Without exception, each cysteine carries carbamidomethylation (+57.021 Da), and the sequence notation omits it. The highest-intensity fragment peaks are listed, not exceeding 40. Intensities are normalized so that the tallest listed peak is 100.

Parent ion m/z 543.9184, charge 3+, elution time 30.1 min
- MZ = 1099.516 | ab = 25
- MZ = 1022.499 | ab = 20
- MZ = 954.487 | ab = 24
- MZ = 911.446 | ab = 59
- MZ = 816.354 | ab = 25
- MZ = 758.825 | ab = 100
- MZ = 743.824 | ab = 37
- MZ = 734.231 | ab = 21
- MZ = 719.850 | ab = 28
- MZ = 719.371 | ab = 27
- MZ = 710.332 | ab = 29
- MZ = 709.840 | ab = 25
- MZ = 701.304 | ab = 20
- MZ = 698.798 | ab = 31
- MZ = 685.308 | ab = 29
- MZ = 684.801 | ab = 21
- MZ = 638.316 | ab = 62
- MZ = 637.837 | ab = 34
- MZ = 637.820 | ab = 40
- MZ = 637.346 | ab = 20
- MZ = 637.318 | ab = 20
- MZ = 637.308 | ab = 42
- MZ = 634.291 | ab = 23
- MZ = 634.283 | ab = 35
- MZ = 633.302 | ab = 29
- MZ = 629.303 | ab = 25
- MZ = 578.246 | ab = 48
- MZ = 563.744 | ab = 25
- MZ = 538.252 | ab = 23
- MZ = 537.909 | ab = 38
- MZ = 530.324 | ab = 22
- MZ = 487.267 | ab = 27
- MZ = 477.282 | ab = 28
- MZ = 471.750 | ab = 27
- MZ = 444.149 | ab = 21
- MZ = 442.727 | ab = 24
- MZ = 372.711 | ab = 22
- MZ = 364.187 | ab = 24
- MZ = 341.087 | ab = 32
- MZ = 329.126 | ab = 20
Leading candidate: LY[+79.9663]STIRPY[+79.9663]LESK
Posterior probability: 70%
Also possible: LY[+79.9663]STIRPYLES[+79.9663]K (25%)
Labelled peaks under the best match: {"758.83": "y11++", "911.45": "b7", "637.31": "y10++", "537.91": "precursor-H2O+++", "634.28": "b9++", "698.80": "b10++", "816.35": "y6", "444.15": "b3", "329.13": "a2", "701.30": "y5-H2O"}

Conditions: Source species: Homo sapiens. The sample: strain: HEK293T; material: cell lysate; extract: TiO2 phosphopeptide enrichment. Digest: trypsin.